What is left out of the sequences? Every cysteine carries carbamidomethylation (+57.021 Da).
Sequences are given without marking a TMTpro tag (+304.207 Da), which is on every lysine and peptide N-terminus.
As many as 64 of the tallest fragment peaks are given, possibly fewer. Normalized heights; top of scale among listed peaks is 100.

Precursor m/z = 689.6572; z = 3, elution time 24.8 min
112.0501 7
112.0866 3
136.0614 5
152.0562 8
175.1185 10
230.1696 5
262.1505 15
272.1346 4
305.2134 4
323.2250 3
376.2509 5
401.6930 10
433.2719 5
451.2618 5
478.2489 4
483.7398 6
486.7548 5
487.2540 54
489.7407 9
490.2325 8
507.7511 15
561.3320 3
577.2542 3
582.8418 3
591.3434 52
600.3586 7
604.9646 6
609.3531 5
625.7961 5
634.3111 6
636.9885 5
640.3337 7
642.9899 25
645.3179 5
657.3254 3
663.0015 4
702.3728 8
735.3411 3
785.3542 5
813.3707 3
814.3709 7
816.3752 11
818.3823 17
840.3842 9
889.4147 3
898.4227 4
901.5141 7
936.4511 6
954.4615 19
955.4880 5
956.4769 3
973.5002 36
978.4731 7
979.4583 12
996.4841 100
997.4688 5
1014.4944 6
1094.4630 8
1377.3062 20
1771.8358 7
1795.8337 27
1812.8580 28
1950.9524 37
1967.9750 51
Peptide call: AGPGDRDPPS[Phospho]RGEESR
Conf.: 99%
Calculated monoisotopic mass: 2065.9503 Da
Mass error: -0.3 ppm
Intensity explained: 36%
Bonds covered: 7 of 15
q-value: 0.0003
Protein: RNA-binding protein FXR2 (Fxr2, Q9WVR4)
Organism: Mus musculus
What each peak is: {"y1": 175.1185, "y2": 262.1505, "y5": 577.2542, "y9": 1094.4630, "b1": 376.2509, "b2": 433.2719, "b5": 702.3728, "b7": 973.5002, "b7^2+": 487.2540, "y7-H3PO4^2+": 401.6930, "y9-H3PO4": 996.4841, "y11-H3PO4^2+": 634.3111, "b7-H2O": 955.4880, "b7-NH3": 956.4769, "b7-H2O^2+": 478.2489, "Imm-R-NH3": 112.0866, "tag ion": 305.2134}

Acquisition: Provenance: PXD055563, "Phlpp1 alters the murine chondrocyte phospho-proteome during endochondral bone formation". Biological source: Mus musculus. Sample details: material: chondrocytes; extract: phosphopeptide enriched (Fe-NTA); fraction: 04. The peptides result from digestion with trypsin. The mass spectrometer used for acquisition was Orbitrap Fusion Lumos.